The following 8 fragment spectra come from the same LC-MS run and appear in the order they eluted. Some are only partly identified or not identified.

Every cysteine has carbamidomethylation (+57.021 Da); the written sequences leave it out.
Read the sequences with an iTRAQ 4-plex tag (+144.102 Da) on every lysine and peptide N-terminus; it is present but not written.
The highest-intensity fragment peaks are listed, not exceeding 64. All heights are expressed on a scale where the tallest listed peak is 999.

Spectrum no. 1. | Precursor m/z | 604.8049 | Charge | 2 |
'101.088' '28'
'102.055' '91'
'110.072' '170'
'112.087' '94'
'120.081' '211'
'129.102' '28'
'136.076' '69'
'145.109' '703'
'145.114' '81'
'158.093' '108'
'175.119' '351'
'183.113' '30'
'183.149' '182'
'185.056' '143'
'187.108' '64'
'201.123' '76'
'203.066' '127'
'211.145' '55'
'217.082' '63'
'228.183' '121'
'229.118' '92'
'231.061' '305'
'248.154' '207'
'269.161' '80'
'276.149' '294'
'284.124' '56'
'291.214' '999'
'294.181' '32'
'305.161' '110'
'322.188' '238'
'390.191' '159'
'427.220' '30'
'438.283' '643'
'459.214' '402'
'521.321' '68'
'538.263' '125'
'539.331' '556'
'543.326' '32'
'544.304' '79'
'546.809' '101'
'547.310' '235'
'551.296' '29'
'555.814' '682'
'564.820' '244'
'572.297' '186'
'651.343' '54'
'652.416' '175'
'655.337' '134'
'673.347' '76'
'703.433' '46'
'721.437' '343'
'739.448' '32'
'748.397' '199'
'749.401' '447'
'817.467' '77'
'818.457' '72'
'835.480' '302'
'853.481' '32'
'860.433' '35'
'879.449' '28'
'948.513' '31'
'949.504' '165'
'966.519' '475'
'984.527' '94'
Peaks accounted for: 291.21 y1 +K, 438.28 y2 +F, 539.33 y3 +T, 652.42 y4 +L, 276.15 b1 +M, 390.19 b2 +N, 521.32 y3-18, 721.44 y5-98, 835.48 y6-98, 459.21 b3-98, 572.30 b4-98, 673.35 b5-98, 248.15 a1, 555.81 prec-98^2+, 120.08 immonium F, 145.11 intact tag
Proposed peptide: MNS[+79.9663]LTFK, 0.99
Error: +3.0 ppm
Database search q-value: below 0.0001
Species: Mus musculus
Stretches of unproven order: none

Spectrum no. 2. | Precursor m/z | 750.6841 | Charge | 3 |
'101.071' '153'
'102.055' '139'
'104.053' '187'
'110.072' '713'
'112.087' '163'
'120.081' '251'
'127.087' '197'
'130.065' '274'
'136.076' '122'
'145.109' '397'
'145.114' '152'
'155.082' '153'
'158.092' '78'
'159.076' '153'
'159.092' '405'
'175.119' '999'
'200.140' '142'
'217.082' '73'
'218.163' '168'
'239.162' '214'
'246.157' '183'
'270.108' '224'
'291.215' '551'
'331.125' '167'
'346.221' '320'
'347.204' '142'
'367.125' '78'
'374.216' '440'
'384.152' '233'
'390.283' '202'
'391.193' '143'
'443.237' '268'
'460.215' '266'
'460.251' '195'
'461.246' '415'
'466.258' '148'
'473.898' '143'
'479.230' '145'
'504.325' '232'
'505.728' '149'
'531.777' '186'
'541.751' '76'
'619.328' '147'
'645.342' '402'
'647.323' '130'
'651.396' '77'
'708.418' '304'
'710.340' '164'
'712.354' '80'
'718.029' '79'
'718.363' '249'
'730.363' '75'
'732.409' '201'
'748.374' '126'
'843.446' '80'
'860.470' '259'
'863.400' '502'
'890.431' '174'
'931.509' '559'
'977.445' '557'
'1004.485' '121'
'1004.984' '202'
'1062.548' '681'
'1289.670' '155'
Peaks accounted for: 175.12 y1 +R, 391.19 y3 +SE, 246.16 b1 +T, 374.22 b3 +GA, 461.25 b4 +S, 647.32 b5 +W, 748.37 b6 +T, 863.40 b7 +D, 977.45 b8 +N, 158.09 y1-17, 460.22 y4-98, 732.41 y5-98, 860.47 y6-98, 931.51 y7-98, 466.26 y7-98^2+, 1062.55 y8-98, 531.78 y8-98^2+, 1289.67 y10-98, 645.34 y10-98^2+, 443.24 b4-18, 730.36 b6-18, 218.16 a1, 346.22 a3, 619.33 a5, 718.03 prec-98^3+, 159.08 AS internal, 217.08 TD internal, 331.13 TDN internal, 101.07 immonium Q, 102.06 immonium E, 104.05 immonium M, 112.09 immonium R-17, 159.09 immonium W, 145.11 intact tag
Proposed peptide: TGASWTDNIMAQKS[+79.9663]SER, 0.95; or TGASWTDNIMAQKSS[+79.9663]ER, 0.05
Error: -3.8 ppm
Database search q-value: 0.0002
Species: Mus musculus
Stretches of unproven order: G2-A3, I9-S14, S15-E16

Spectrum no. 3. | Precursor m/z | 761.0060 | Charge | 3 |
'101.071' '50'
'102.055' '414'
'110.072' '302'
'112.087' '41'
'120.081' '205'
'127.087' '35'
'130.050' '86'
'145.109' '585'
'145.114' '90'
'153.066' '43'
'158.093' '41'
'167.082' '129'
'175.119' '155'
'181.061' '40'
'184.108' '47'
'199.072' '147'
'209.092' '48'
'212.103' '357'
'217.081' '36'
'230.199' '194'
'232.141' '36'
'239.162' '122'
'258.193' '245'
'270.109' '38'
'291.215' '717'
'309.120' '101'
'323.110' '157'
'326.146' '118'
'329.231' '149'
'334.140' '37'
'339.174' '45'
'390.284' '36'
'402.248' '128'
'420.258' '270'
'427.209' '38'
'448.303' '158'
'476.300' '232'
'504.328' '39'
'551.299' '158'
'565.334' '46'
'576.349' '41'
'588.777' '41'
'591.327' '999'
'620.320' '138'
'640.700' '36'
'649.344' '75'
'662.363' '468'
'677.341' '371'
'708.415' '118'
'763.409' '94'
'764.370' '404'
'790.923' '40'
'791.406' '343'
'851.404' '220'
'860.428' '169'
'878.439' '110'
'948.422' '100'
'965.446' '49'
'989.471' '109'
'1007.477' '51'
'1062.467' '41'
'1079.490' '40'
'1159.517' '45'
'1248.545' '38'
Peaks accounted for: 291.22 y1 +K, 420.26 y2 +E, 551.30 y3 +M, 258.19 b1 +I, 329.23 b2 +A, 476.30 b3 +F, 591.33 b4 +D, 662.36 b5 +A, 791.41 b6 +E, 878.44 b7 +S, 1007.48 b8 +E, 402.25 y2-18, 620.32 y4-98, 677.34 y5-98, 339.17 y5-98^2+, 764.37 y6-98, 851.40 y7-98, 965.45 y8-98, 1079.49 y9-98, 588.78 y10-98^2+, 860.43 b7-18, 989.47 b8-18, 230.20 a1, 448.30 a3, 763.41 a6, 184.11 PN-28 internal, 199.07 ES-18 internal, 212.10 PN internal, 217.08 ES internal, 326.15 PNN internal, 334.14 AFD internal, 102.06 immonium E, 120.08 immonium F, 145.11 intact tag
Proposed peptide: IAFDAESEPNNSSGS[+79.9663]MEK, 0.99
Error: +4.4 ppm
Species: Mus musculus
Stretches of unproven order: P9-S15

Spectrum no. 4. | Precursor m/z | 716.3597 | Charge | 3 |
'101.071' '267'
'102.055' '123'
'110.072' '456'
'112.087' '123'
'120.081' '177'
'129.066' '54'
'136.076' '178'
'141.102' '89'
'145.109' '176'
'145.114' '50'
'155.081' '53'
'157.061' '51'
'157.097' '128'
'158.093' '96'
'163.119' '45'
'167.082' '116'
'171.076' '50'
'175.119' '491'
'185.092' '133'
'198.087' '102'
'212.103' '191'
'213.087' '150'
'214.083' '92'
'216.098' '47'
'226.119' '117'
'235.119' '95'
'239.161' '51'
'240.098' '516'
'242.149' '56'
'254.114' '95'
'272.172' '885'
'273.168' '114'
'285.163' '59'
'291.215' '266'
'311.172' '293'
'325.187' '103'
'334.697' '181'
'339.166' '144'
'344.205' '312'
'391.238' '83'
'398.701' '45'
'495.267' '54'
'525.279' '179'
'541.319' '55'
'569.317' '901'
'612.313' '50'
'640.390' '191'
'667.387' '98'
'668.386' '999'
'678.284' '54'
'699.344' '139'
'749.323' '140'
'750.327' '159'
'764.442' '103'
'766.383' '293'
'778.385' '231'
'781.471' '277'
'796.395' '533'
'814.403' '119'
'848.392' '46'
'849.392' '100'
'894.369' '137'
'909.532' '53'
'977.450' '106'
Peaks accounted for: 175.12 y1 +R, 272.17 y2 +P, 894.37 y8, 273.17 b1 +Q, 344.21 b2 +A, 569.32 b4 +PQ, 668.39 b5 +V, 781.47 b6 +L, 909.53 b7 +Q, 158.09 y1-17, 525.28 y5-98, 612.31 y6-98, 699.34 y7-98, 796.40 y8-98, 398.70 y8-98^2+, 764.44 b6-17, 541.32 a4, 640.39 a5, 157.10 PS-28 internal, 167.08 PS-18 internal, 185.09 PS internal, 198.09 QS-18 internal, 216.10 QS internal, 226.12 PQ internal, 242.15 LQ internal, 325.19 PQV internal, 101.07 immonium Q, 112.09 immonium R-17, 145.11 intact tag
Proposed peptide: QAPQVLQSSGLPSSPSS[+79.9663]PR, 0.85; or QAPQVLQSSGLPSSPS[+79.9663]SPR, 0.10
Error: +1.5 ppm
Species: Mus musculus
Stretches of unproven order: P3-Q4, S8-L11, P12-S17

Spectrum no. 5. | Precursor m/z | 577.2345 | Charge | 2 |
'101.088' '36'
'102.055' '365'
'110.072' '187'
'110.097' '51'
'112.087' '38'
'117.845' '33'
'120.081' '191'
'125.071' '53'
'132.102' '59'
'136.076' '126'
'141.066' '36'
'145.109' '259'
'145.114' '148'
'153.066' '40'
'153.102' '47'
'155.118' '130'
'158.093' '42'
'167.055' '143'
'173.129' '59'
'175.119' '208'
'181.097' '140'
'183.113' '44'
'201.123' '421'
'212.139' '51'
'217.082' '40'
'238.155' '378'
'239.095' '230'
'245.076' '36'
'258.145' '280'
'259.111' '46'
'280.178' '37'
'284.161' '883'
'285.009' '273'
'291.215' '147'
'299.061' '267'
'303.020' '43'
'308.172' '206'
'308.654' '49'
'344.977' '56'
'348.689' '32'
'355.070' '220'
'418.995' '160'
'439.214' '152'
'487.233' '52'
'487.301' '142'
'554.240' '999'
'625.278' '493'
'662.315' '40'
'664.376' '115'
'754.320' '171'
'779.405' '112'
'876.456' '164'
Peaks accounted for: 132.10 y1 +L, 308.17 b1 +Y, 439.21 b2 +M, 554.24 b3 +D, 625.28 b4 +A, 754.32 b5 +E, 201.12 y2-98, 280.18 a1, 102.06 immonium E, 136.08 immonium Y, 145.11 intact tag
Proposed peptide: YMDAETS[+79.9663]L, 0.90; or YMDAET[+79.9663]SL, 0.10
Error: +1.1 ppm
Species: Mus musculus
Stretches of unproven order: T6-S7

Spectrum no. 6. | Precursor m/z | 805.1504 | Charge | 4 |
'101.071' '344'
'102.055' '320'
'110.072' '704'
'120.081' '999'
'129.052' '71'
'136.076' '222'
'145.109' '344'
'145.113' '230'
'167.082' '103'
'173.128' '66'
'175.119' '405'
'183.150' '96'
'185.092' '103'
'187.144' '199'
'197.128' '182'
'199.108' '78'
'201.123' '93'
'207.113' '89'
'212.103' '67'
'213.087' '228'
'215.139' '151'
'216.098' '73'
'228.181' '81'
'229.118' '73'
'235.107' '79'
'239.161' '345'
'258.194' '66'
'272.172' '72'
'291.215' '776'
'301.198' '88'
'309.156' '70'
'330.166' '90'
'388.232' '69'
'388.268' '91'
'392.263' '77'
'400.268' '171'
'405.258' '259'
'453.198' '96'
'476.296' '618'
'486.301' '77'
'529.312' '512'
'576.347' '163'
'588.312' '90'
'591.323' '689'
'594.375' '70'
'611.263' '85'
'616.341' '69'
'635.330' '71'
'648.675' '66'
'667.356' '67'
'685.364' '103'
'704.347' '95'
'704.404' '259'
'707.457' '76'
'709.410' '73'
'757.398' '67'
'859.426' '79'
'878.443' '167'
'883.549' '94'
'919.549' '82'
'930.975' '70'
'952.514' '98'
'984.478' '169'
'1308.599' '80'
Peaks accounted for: 291.22 y1 +K, 405.26 y2 +N, 476.30 y3 +A, 591.32 y4 +D, 704.40 y5 +I, 952.51 y7 +FT, 258.19 b1 +L, 400.27 b3 +AA, 529.31 b4 +E, 616.34 b5 +S, 388.23 y2-17, 685.36 b6-98, 859.43 b8-98, 878.44 b16-98^2+, 984.48 b18-98^2+, 173.13 IS-28 internal, 185.09 PD-28 internal, 187.14 TI-28 internal, 197.13 TI-18 internal, 199.11 PT internal, 201.12 IS internal, 207.11 SF-28 internal, 213.09 PD internal, 215.14 TI internal, 216.10 SQ internal, 229.12 DI internal, 235.11 SF internal, 330.17 TID internal, 101.07 immonium Q, 102.06 immonium E, 120.08 immonium F, 145.11 intact tag
Proposed peptide: LAAESS[+79.9663]SSQPTQQRSAPDISFTIDANK, 0.40; or LAAESSS[+79.9663]SQPTQQRSAPDISFTIDANK, 0.25; or LAAESSSS[+79.9663]QPTQQRSAPDISFTIDANK, 0.20; or LAAESSSSQPTQQRS[+79.9663]APDISFTIDANK, 0.05
Species: Mus musculus

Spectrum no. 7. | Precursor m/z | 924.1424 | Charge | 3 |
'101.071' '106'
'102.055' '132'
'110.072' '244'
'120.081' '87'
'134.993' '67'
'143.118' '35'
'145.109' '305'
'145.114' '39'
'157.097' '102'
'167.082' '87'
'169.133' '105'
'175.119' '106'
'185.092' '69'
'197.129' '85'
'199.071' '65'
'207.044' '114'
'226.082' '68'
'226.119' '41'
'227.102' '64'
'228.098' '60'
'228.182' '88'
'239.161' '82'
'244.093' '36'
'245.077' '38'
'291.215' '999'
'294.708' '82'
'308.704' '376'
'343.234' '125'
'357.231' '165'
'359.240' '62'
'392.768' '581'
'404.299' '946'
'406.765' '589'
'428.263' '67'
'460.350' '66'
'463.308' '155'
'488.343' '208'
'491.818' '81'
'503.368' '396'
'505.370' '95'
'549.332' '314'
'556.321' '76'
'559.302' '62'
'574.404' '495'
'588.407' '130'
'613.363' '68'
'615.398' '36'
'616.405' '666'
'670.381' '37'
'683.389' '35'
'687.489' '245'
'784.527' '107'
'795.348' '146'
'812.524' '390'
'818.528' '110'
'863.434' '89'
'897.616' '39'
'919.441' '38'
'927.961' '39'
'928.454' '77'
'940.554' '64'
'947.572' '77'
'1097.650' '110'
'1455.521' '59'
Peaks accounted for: 291.22 y1 +K, 404.30 y2 +L, 503.37 y3 +V, 574.40 y4 +A, 687.49 y5 +L, 818.53 y6 +M, 947.57 y7 +E, 488.34 b2 +AK, 616.41 b3 +Q, 308.70 b3^2+, 357.23 b4^2+ +P, 812.52 b5 +V, 406.77 b5^2+, 463.31 b6^2+ +I, 491.82 b7^2+ +G, 1097.65 b8 +D, 549.33 b8^2+, 613.36 b9^2+ +Q, 670.38 b10^2+ +N, 863.43 b14-98^2+, 927.96 b15-98^2+, 460.35 a2, 588.41 a3, 784.53 a5, 169.13 PV-28 internal, 197.13 PV internal, 226.12 QP internal, 244.09 DQ internal, 245.08 DE internal, 101.07 immonium Q, 102.06 immonium E, 145.11 intact tag, 928.45 b15-98^2+ 13C
Proposed peptide: AKQPVIGDQNSDS[+79.9663]DEMLAVLK, 0.60; or AKQPVIGDQNS[+79.9663]DSDEMLAVLK, 0.40
Species: Mus musculus

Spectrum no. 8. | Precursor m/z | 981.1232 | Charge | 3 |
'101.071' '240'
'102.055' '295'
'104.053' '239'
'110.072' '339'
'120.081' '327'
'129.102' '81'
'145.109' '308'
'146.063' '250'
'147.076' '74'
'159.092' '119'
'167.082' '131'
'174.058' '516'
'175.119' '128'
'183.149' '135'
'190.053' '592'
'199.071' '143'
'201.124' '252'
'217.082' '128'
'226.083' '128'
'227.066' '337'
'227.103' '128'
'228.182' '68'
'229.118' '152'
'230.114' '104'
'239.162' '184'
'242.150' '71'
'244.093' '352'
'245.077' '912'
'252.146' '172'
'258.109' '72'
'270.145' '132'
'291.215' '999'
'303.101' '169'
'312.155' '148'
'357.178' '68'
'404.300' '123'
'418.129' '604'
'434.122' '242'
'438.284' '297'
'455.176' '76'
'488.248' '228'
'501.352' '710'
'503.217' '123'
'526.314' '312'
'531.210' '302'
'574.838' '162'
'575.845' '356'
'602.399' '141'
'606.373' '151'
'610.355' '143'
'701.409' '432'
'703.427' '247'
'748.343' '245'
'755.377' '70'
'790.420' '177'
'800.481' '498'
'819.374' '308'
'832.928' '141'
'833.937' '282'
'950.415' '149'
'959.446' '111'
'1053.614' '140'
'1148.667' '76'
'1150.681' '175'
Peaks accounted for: 291.22 y1 +K, 404.30 y2 +I, 501.35 y3 +P, 602.40 y4 +T, 748.34 b5, 819.37 b6 +A, 950.42 b7 +M, 832.93 y14-18^2+, 755.38 b6-64, 357.18 QEV internal, 101.07 immonium Q, 102.06 immonium E, 104.05 immonium M, 120.08 immonium F, 145.11 intact tag
Proposed peptide: AQM[+15.9949]QEAMT[+79.9663]QEVSDVFSDTTTPIK, 0.35; or AQM[+15.9949]QEAMTQEVSDVFS[+79.9663]DTTTPIK, 0.25; or AQM[+15.9949]QEAMTQEVSDVFSDT[+79.9663]TTPIK, 0.10; or AQM[+15.9949]QEAMTQEVSDVFSDTT[+79.9663]TPIK, 0.10

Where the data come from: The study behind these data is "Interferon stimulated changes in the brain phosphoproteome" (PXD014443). Source species: Mus musculus. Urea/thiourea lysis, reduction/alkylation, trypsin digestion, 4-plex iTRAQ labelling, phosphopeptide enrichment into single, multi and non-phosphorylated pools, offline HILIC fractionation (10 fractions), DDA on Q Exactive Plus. Experimental condition: material: primary astrocytes; extract: singly phosphorylated peptides; fraction: 2. The peptides come from proteins digested with trypsin.